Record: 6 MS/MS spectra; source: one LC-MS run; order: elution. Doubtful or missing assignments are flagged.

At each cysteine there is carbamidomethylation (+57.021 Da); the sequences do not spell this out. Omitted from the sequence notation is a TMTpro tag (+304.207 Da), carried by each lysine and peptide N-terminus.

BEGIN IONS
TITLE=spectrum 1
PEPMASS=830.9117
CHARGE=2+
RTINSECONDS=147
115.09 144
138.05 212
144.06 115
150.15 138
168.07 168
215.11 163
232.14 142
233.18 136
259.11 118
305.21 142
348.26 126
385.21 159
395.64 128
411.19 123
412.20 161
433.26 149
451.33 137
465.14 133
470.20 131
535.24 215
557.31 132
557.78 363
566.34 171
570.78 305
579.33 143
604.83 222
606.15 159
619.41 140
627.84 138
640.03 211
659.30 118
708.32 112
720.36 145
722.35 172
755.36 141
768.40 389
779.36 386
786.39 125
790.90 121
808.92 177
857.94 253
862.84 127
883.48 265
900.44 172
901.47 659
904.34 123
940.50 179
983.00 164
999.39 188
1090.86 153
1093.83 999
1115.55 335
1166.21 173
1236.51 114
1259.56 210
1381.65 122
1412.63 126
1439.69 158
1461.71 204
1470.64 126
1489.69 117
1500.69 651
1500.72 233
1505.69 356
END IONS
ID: not identified

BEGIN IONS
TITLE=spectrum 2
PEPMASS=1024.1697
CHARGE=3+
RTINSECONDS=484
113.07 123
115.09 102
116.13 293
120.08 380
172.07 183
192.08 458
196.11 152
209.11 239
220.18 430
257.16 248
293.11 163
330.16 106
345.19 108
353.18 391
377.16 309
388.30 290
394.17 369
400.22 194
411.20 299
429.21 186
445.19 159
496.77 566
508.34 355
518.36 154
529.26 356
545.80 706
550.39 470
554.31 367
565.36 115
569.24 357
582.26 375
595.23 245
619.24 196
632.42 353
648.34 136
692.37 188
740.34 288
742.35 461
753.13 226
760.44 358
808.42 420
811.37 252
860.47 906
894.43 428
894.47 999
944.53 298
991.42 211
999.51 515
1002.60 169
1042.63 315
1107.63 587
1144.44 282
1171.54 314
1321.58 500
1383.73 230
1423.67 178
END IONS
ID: unassigned

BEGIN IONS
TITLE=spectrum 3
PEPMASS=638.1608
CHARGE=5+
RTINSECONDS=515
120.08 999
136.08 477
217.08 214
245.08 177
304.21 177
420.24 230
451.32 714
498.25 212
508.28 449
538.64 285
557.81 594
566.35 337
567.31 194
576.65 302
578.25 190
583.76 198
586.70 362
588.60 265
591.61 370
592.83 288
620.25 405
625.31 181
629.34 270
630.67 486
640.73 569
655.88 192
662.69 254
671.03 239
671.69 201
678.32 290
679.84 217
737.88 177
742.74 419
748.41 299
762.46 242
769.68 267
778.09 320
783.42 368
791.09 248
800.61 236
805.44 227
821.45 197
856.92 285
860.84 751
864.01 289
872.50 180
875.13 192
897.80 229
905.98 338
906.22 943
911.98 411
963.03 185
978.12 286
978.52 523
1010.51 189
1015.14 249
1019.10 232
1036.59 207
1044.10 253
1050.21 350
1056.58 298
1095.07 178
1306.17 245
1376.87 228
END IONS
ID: no confident match

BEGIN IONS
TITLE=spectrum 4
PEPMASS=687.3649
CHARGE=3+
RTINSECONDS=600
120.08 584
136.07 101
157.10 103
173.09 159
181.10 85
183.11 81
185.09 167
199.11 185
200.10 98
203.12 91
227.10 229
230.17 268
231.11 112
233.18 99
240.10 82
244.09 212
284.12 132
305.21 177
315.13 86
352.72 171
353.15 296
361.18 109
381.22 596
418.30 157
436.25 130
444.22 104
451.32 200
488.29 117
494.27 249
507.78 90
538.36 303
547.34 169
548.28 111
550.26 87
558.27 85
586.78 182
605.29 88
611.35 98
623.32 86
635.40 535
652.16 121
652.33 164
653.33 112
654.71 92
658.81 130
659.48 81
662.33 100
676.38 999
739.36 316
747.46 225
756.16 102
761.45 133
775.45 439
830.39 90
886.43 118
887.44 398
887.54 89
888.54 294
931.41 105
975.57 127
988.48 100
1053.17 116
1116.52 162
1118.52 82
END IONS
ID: IEEVLSPEGS(ph)PSK (99%)
Annotation: 676.38: b3+, 381.22: y5-H3PO4++, 635.40: y3+, 775.45: b4+, 538.36: y2+, 888.54: b5+, 494.27: y7-H3PO4++, 227.10: int(PE), 747.46: a4+, 451.32: y1+, 199.11: int(PE-CO), 586.78: y8++, 305.21: whole tag, 352.72: y4-H3PO4++, 547.34: b2+, 185.09: int(SP), 418.30: b1+, 761.45: y5-H3PO4+, 284.12: int(PEG), 975.57: b6+, 157.10: int(SP-CO), 654.71: prec-H3PO4+++

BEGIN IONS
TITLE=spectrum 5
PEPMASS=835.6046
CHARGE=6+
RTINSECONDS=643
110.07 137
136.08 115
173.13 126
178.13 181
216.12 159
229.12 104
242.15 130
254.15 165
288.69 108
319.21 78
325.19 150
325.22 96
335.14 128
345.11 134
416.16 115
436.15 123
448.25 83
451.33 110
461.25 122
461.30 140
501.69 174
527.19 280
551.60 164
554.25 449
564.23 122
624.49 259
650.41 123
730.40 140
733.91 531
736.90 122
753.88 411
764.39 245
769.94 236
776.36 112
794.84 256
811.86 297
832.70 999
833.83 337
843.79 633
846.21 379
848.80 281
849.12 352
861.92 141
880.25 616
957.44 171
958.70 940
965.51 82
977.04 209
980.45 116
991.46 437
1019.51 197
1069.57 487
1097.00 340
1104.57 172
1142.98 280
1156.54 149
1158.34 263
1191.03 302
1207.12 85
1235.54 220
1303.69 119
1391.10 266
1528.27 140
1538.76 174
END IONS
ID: none found

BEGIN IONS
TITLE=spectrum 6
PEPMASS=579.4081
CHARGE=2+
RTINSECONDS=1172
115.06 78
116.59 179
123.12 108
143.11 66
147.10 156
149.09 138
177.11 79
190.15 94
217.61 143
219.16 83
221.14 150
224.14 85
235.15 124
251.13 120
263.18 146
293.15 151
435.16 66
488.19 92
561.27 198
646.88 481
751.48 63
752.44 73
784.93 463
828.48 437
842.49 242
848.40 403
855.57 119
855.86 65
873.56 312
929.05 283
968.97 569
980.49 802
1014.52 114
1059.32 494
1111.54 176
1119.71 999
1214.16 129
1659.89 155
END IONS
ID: unknown

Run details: The biological source of the sample is Homo sapiens. Sample details: run type: fraction series; material: spinal cord tissue; extract: high-pH reversed-phase peptide fraction; fraction: 58. Cleavage enzyme: trypsin. Spectra from Orbitrap Astral, fragmentation method HCD.